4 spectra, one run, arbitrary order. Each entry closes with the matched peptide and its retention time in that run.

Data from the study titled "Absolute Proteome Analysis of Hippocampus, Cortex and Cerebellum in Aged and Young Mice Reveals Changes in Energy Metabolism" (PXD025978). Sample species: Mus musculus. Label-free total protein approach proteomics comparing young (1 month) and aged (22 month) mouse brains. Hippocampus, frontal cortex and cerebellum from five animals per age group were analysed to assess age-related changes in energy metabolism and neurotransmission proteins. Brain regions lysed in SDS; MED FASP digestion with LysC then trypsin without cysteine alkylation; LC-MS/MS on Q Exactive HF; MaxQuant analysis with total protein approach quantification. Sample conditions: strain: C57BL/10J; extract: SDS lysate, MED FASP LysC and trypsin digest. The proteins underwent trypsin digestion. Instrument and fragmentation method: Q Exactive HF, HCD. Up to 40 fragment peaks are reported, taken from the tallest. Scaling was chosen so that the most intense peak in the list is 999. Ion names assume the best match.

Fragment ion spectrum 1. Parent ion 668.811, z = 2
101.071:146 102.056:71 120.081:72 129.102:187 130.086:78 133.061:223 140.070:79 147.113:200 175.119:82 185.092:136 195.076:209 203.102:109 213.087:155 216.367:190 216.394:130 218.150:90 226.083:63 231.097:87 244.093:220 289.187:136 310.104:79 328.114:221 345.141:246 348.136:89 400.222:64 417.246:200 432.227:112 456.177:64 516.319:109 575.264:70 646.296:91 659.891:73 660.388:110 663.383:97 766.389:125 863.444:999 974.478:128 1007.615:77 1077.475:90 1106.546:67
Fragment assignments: immonium Q = 101.071; a1 = 102.056; immonium F = 120.081; y1-H2O = 129.102; y1-NH3 = 130.086; y1 = 147.113; a2 = 203.102; b2-H2O = 213.087; y2 = 218.150; b2 = 231.097; DQ internal = 244.093; y3 = 289.187; b3-H2O = 328.114; TDQ internal = 345.141; PCF internal = 348.136; y4-NH3 = 400.222; y4 = 417.246; y8 2+ = 432.227; b4-H2O = 456.177; y5 = 516.319; PCFVQ internal = 575.264; y6 = 663.383; y7 = 766.389; y8 = 863.444; y9-NH3 = 974.478
Candidate peptides:
* ETDQPCFVQAAK (near certain)
Elution time: 49.2 minutes

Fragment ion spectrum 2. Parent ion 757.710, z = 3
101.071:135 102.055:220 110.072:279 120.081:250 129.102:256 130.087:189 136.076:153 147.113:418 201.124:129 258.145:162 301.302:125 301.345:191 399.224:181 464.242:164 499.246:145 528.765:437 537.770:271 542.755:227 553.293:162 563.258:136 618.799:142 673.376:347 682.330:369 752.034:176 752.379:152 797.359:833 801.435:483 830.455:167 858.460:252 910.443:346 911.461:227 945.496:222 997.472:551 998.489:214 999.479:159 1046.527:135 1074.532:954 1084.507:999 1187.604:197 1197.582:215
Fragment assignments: immonium Q = 101.071; immonium E = 102.055; immonium F = 120.081; y1-H2O = 129.102; y1-NH3 = 130.087; y1 = 147.113; IS internal = 201.124; b9-H2O 2+ = 464.242; y8 2+ = 499.246; b10-H2O 2+ = 528.765; b10 2+ = 537.770; y9 2+ = 542.755; y4 = 553.293; b6 = 673.376; y5 = 682.330; p-NH3 3+ = 752.034; y6 = 797.359; b7 = 801.435; b8 = 858.460; y7 = 910.443; b9 = 945.496; y8 = 997.472; b10 = 1074.532; y9 = 1084.507; b11 = 1187.604; y10 = 1197.582
Candidate peptides:
* AAFRQVQGSEISSIDEFCRK (near certain)
Elution time: 68.2 minutes

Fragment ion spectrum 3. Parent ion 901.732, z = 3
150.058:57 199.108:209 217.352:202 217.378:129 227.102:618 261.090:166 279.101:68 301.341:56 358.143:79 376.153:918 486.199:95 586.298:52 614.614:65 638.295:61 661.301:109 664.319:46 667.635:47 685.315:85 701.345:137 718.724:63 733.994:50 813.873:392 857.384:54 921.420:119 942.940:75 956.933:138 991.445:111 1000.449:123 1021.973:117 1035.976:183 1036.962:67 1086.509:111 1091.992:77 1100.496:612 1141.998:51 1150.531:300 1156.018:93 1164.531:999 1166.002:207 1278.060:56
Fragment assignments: y1 = 150.058; PE-CO internal = 199.108; PE internal = 227.102; y2-H2O = 261.090; y2 = 279.101; y3-H2O = 358.143; y3 = 376.153; y4-H2O = 486.199; b10 2+ = 664.319; b13 2+ = 813.873; b14 2+ = 857.384; b15 2+ = 921.420; b16 2+ = 956.933; b17-H2O 2+ = 991.445; b17 2+ = 1000.449; b18 2+ = 1035.976; b19-NH3 2+ = 1091.992; b19 2+ = 1100.496; b20-NH3 2+ = 1156.018; b20 2+ = 1164.531
Candidate peptides:
* (pyro)-QRTNFHQRFESPDSQASAEQPEM (near certain)
Elution time: 53.4 minutes

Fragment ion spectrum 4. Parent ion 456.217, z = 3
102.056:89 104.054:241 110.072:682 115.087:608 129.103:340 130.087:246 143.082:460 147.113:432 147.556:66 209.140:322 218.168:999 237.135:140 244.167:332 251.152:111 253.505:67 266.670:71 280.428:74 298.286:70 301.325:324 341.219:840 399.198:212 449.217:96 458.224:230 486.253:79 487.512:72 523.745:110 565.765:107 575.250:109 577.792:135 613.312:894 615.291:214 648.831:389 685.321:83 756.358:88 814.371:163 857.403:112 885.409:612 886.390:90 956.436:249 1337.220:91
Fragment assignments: immonium M = 104.054; immonium H = 110.072; y1-H2O = 129.103; y1-NH3 = 130.087; y1 = 147.113; a2 = 209.140; b2 = 237.135; b9-H2O 2+ = 449.217; b9 2+ = 458.224; b10 2+ = 523.745; b11 2+ = 575.250; y12 2+ = 615.291
Candidate peptides:
* HVSRAYGGSMCAK (near certain)
Elution time: 15.5 minutes